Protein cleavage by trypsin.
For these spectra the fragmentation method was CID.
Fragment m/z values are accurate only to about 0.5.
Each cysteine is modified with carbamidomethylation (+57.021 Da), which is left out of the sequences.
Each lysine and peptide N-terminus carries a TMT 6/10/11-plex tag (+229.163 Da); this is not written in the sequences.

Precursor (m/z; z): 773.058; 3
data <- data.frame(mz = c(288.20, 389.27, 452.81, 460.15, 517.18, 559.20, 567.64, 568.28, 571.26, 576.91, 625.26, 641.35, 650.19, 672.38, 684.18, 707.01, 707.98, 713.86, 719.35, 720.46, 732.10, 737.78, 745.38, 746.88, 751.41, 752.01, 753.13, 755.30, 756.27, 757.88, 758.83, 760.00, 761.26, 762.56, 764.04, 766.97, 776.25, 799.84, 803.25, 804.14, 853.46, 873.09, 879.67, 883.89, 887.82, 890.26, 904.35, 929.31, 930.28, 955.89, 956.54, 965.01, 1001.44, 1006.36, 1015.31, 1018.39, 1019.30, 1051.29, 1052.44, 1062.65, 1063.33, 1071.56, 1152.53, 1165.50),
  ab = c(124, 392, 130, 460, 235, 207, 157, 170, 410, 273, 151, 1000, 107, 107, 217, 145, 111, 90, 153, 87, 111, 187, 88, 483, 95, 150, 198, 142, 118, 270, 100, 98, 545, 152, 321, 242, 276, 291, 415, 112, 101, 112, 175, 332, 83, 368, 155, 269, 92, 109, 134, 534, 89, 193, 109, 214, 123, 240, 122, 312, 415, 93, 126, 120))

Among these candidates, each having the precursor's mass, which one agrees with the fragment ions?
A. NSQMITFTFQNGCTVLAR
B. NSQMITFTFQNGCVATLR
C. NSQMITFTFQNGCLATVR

Final answer: B, NSQMITFTFQNGCVATLR.

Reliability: almost certain
Fragment ions:
288.20 → y2
389.27 → y3
460.15 → y4
559.20 → y5 or b3
641.35 → b9-H2O++
650.19 → b9++
719.35 → y6
720.46 → y6 isotope
757.88 → y13++
766.97 → parent-H2O+++
776.25 → y7
799.84 → b12++
803.25 → b5
804.14 → b5 isotope
879.67 → y15++ or b13++
890.26 → y8
904.35 → b6
929.31 → b14++
955.89 → b15-H2O++
965.01 → b15++
1006.36 → b16-H2O++
1015.31 → b16++
1018.39 → y9
1019.30 → y9 isotope
1152.53 → b8
1165.50 → y10